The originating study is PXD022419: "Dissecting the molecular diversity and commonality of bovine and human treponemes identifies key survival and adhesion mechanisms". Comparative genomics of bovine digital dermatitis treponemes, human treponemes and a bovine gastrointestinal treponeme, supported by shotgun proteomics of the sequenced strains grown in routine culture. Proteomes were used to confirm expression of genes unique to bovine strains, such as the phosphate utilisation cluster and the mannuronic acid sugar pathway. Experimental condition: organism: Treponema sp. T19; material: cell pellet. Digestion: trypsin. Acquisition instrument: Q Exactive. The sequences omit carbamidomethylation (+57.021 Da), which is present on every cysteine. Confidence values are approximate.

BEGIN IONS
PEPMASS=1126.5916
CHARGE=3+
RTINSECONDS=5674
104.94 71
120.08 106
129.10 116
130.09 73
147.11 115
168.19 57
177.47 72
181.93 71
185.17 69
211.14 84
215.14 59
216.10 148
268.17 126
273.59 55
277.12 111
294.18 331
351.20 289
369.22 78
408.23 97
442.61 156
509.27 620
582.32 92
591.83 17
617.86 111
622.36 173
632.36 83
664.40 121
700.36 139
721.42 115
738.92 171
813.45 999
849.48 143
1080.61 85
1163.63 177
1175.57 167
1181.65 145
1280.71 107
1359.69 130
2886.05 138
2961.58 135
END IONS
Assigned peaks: 120.08 (immonium F), 129.10 (y1-H2O+), 130.09 (y1-NH3+), 147.11 (y1+), 211.14 (LP internal), 215.14 (LT internal), 216.10 (TN internal), 268.17 (PLG internal), 294.18 (y2+), 408.23 (y3+), 509.27 (y4+), 582.32 (b12-H2O++), 622.36 (y5+), 700.36 (b7+), 721.42 (y6+), 738.92 (b15-H2O++), 813.45 (b8+), 849.48 (y8+), 1080.61 (b11+), 1163.63 (b12-H2O+), 1181.65 (b12+), 1280.71 (b13+)
Potential peptides: {"KASAENVLPLGTVLTLAATGSEMNCGAVITNFK": "90%"}
Modifications: only the fixed ones; Elemental formula: C146H245N39O48S2; Bonds covered: 12 of 32; Protein match: Alcohol dehydrogenase iron-type/glycerol dehydrogenase GldA domain-containing protein (HMPREF9195_02382, A0AA87TDX6); Observed mass: 3376.753 Da; Residues whose order the peaks leave open: K1-V7, P9-G11, L14-C25, G26-A27